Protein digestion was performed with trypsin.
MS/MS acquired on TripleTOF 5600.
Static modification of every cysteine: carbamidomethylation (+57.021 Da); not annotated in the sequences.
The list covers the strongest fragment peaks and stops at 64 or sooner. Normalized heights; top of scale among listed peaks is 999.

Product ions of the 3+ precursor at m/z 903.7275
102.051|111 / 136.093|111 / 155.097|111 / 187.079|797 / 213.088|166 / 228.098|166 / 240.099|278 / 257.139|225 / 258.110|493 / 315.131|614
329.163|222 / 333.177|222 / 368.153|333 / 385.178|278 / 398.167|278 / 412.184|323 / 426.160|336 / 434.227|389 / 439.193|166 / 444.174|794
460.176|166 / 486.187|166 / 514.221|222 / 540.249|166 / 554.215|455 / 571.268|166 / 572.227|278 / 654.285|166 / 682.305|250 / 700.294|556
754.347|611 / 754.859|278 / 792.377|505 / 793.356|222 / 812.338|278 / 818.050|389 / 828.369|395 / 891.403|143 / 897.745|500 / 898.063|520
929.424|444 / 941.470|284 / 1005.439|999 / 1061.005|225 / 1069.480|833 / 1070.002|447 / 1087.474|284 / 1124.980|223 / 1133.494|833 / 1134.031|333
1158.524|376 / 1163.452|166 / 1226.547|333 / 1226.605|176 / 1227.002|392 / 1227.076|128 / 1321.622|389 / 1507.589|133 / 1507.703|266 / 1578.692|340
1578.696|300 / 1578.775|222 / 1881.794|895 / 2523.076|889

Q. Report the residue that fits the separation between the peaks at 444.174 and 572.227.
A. Between the peaks lies a gap of 128.053, matching glutamine (Q), for which the residue mass is 128.059.

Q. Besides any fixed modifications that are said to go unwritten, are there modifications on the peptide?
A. Yes - deamidation on Q5.

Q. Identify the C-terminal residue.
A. Lysine, symbol K.

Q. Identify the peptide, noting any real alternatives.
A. DAAGQ[+0.9840]QQQTAMAGEYAGTHGTEATGEK (0.98)

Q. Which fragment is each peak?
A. {"1005.439": "y20++", "1881.794": "y19", "2523.076": "y25", "1069.480": "y21++", "1133.494": "y22++", "444.174": "b5", "315.131": "b4", "754.347": "y15++", "700.294": "b7", "898.063": "precursor-NH3+++", "792.377": "y8", "258.110": "b3", "554.215": "b6-H2O", "929.424": "y9", "1321.622": "y13", "434.227": "y4", "1158.524": "y12", "426.160": "b5-H2O", "1226.547": "y24++", "1578.696": "y16", "572.227": "b6", "240.099": "b3-H2O", "1124.980": "y22-NH3++", "333.177": "y3", "571.268": "y12-NH3++"}

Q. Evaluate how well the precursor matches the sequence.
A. The m/z should be 903.7279 in theory, so the error is -0.5 ppm.

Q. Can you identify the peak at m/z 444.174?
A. The ion at m/z 444.174 is b5, corresponding to the first 5 residues (DAAGQ), charge 1+.

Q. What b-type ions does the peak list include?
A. b3, b4, b5, b6 and b7.